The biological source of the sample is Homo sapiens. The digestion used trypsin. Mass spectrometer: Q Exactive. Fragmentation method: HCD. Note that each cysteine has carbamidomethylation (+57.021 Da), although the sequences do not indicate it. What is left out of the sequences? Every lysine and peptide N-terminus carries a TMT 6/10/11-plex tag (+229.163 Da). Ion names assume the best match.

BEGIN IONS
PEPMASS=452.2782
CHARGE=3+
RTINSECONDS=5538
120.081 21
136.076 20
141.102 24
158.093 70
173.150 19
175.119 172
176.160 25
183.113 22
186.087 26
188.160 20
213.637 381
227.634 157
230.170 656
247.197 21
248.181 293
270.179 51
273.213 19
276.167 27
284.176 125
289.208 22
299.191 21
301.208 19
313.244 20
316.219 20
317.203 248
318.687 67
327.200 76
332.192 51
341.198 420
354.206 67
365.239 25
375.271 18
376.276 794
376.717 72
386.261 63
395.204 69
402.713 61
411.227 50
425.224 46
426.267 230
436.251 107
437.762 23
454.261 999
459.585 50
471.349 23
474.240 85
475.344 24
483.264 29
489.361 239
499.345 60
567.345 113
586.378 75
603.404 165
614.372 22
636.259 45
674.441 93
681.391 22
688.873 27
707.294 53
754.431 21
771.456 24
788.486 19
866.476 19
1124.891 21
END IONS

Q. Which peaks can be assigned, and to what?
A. 158.093 (int(NA-CO)) | 186.087 (int(NA)) | 227.634 (b2++) | 230.170 (cleaved tag) | 284.176 (b3++) | 289.208 (a1+) | 317.203 (b1+) | 332.192 (b4-H2O++) | 341.198 (b4++) | 376.276 (y1+) | 376.717 (b5++) | 425.224 (b6-NH3++) | 426.267 (a2+) | 436.251 (b2-H2O+) | 454.261 (b2+) | 471.349 (y2-H2O+) | 489.361 (y2+) | 567.345 (b3+) | 586.378 (y3-NH3+) | 603.404 (y3+) | 674.441 (y4+) | 681.391 (b4+) | 771.456 (y5-NH3+) | 788.486 (y5+) | 866.476 (b6+)

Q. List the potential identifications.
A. SHLNANIK
Estimated confidence: 99%